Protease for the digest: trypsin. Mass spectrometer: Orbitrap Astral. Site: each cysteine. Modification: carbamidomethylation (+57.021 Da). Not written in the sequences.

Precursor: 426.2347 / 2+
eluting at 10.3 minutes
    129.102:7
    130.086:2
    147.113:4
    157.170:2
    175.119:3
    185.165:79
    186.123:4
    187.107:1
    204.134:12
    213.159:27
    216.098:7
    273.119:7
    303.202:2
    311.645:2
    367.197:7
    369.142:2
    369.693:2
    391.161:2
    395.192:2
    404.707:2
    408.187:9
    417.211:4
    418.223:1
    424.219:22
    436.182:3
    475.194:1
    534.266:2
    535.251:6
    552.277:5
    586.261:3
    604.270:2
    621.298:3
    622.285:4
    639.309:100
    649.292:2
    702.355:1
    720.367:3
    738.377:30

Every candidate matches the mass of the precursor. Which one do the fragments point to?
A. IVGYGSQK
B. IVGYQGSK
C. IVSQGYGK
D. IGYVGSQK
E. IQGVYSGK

C fits best.

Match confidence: 99%
Identified fragments:
  639.309 y6
  185.165 a2
  738.377 y7
  213.159 b2
  424.219 y4
  204.134 y2
  273.119 internal SQG
  367.197 y3
  216.098 internal SQ
  129.102 y1-H2O
  535.251 y5-NH3
  552.277 y5
  622.285 y6-NH3
  186.123 y2-H2O
  147.113 y1
  436.182 internal SQGY
  621.298 y6-H2O
  720.367 y7-H2O
  369.693 y7++
  311.645 y6-NH3++
  130.086 y1-NH3
  187.107 y2-NH3